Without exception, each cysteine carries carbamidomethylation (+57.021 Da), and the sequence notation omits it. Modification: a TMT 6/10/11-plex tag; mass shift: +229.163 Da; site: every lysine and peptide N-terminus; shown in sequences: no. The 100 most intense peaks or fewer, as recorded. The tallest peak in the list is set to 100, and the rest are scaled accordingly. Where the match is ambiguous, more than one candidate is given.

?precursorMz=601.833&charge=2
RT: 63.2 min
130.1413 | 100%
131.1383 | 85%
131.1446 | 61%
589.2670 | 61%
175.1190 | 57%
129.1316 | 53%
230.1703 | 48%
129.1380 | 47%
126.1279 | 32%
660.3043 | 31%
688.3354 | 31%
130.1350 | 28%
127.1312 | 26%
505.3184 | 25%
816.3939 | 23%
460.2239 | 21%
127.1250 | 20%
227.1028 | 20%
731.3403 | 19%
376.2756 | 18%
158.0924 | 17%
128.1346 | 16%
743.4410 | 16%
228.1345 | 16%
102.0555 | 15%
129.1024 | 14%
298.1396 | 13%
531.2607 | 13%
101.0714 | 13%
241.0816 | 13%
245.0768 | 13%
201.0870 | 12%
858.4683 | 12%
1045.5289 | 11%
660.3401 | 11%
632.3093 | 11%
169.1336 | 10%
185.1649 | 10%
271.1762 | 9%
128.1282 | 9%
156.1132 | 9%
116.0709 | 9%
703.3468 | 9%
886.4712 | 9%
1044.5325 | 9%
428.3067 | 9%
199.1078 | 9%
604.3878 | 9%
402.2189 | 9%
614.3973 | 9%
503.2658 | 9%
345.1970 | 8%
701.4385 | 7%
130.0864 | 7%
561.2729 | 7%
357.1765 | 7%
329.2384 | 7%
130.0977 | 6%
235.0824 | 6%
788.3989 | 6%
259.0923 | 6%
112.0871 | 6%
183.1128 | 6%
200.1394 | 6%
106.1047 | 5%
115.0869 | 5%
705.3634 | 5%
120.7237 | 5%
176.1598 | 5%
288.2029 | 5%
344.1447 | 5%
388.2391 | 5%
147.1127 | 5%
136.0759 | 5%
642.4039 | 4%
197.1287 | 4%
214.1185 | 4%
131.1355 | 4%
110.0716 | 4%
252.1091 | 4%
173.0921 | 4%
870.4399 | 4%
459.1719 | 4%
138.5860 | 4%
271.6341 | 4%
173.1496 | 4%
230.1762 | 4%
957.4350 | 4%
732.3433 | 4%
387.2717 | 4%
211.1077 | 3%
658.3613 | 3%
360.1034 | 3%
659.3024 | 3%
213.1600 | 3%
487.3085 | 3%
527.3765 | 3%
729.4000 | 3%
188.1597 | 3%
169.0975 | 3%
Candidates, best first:
1. DDEVQVIR - confident, 99%
Modifications: only the fixed ones
Molecular formula: C48[13C]4H88N13[15N]O18
Theoretical neutral mass: 1201.6506 Da
From protein: GEO07453p1 (RpL26, Q9VVU2)
Position in protein: 52-59
Protein's organism: Drosophila melanogaster
Neutral mass: 1201.651 Da
Explained peaks: 175.12 (y1); 288.20 (y2); 387.27 (y3); 614.40 (y5); 743.44 (y6); 858.47 (y7); 345.20 (b1); 460.22 (b2); 589.27 (b3); 688.34 (b4); 816.39 (b5); 158.09 (y1-NH3); 271.18 (y2-NH3); 561.27 (a3); 660.34 (a4); 788.40 (a5); 344.14 (internal DEV); 357.18 (internal EVQ); 101.07 (imm Q); 102.06 (imm E); 112.09 (imm R-NH3); 230.17 (cleaved tag); 126.13 (reporter ion); 127.13 (reporter ion); 127.13 (reporter ion); 128.13 (reporter ion); 128.13 (reporter ion); 129.13 (reporter ion); 129.14 (reporter ion); 130.14 (reporter ion); 130.14 (reporter ion); 131.14 (reporter ion); 131.14 (reporter ion); 131.14 (reporter ion)

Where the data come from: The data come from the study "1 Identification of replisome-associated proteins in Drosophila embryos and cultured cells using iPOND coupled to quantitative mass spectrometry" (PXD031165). The material is from Drosophila melanogaster. Sample details: material: whole embryos; time: 3-5 h after egg laying (post-MZT); extract: iPOND streptavidin pull-down of EdU-labelled nascent chromatin; multiplexed conditions: EdU pulse and thymidine chase replicates. The digesting enzyme was trypsin. MS/MS fragmentation: HCD.